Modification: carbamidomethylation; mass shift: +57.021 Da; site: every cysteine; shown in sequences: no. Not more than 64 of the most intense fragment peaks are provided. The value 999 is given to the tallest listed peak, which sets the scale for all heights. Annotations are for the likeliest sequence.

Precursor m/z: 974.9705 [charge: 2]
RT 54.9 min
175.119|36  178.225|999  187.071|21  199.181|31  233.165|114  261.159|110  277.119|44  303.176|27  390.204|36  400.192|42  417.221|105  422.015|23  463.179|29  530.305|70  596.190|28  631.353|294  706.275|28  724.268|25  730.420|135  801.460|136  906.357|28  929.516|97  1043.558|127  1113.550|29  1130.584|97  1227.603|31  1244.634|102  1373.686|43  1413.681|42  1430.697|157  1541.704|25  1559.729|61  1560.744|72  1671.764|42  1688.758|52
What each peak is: 631.353 -> y(5), 1430.697 -> y(13), 801.460 -> y(7), 730.420 -> y(6), 1043.558 -> y(9), 233.165 -> a(2), 261.159 -> b(2), 417.221 -> y(3), 1244.634 -> y(11), 929.516 -> y(8), 1130.584 -> y(10), 1560.744 -> y(14) 13C, 530.305 -> y(4), 1559.729 -> y(14), 277.119 -> FE internal, 1373.686 -> y(12), 1671.764 -> y(15)-NH3, 400.192 -> y(3)-NH3, 1413.681 -> y(13)-NH3, 175.119 -> y(1), 390.204 -> b(3), 1227.603 -> y(11)-NH3, 463.179 -> FEEG internal, 1113.550 -> y(10)-NH3, 303.176 -> y(2), 187.071 -> EG internal
Peptide: IFEEGENSNQAVTLNQR, 0.99
Mods: none
Formula: C81H129N25O31
Bonds covered: 15 of 16
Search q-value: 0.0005
Measured neutral mass: 1947.926 Da
Peptide ends: one end was not made by the enzyme
Order not shown by the fragments: I1-F2

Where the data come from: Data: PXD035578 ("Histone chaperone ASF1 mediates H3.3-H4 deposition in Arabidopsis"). The biological source of the sample is Arabidopsis thaliana. Sample conditions: strain: Col-0; method: IP-MS, 140 min gradient, Orbitrap. Proteins were digested with trypsin. The fragments were produced by HCD.